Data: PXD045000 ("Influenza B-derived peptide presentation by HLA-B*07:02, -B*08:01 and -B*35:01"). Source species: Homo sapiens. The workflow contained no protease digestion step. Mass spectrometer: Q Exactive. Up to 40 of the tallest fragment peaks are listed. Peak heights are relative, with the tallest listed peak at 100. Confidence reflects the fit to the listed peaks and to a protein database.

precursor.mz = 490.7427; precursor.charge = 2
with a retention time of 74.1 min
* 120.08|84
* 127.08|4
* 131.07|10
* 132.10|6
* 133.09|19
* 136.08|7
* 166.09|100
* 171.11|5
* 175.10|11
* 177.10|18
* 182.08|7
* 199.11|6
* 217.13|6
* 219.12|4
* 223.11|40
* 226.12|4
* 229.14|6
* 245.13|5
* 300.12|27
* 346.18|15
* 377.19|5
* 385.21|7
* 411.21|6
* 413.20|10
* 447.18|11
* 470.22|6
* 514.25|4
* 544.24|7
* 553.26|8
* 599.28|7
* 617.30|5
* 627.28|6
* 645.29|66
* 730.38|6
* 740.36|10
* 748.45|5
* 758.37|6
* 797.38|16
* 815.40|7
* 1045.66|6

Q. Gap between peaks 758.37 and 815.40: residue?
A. The difference is 57.03, which corresponds to glycine (G), residue mass 57.02.

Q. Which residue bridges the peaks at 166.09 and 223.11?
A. Measured gap 57.02 versus residue mass 57.02: a match to glycine (G).

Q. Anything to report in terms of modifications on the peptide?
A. No, none.

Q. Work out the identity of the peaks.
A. {"166.09": "y1", "171.11": "a2", "199.11": "b2", "217.13": "PF-CO internal", "223.11": "y2", "245.13": "PF internal", "300.12": "PSD internal", "346.18": "b3", "413.20": "PSDL internal", "447.18": "FPSD internal", "470.22": "PSDLG internal", "544.24": "PFPSD internal", "617.30": "y6-H2O", "627.28": "b6-H2O", "645.29": "b6", "730.38": "a7", "740.36": "b7-H2O", "758.37": "b7", "797.38": "b8-H2O", "815.40": "b8"}

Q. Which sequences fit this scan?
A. TPFPSDLGF
Chance of being right: 99%
Close rivals: -

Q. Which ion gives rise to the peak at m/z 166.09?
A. m/z 166.09 corresponds to y1, i.e. the last residue (F), charge 1+.